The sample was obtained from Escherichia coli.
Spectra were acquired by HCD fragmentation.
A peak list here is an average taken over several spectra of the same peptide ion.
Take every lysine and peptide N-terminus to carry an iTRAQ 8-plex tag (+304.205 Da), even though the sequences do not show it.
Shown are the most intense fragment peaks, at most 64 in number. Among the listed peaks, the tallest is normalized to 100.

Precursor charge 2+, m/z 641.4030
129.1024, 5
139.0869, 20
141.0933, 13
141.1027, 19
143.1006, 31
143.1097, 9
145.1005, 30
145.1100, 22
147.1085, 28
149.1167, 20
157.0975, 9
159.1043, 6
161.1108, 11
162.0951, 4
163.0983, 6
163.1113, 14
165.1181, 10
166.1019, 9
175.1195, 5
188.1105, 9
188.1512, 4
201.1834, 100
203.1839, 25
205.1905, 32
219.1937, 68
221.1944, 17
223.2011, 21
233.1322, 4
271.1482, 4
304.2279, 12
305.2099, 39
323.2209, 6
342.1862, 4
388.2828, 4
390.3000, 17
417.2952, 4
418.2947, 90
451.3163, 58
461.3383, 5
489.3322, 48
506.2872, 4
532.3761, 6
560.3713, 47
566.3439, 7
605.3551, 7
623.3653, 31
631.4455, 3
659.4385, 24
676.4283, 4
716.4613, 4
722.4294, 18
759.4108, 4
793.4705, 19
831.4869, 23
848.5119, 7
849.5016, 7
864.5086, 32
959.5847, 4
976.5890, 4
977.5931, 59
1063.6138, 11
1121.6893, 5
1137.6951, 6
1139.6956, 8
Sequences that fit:
- LAAVGDK, probability 0.99
Modifications: only the fixed ones
Formula: C43[13C]14H100N14[15N]2O16
Theoretical neutral mass: 1280.7914 Da
Backbone bonds with an ion: 6 of 6
Protein: Putative ABC transporter arginine-binding protein 2 (artI, P30859)
Residues: 188-194
Organism: Escherichia coli
Order not fixed by the main ion series: none
Interpreted peaks: 305.21 = whole tag | 390.30 = a1 | 418.29 = b1 | 451.32 = y1 | 461.34 = a2 | 489.33 = b2 | 532.38 = a3 | 560.37 = b3 | 566.34 = y2 | 605.36 = y3-H2O | 623.37 = y3 | 631.45 = a4 | 659.44 = b4 | 716.46 = b5 | 722.43 = y4 | 793.47 = y5 | 831.49 = b6 | 864.51 = y6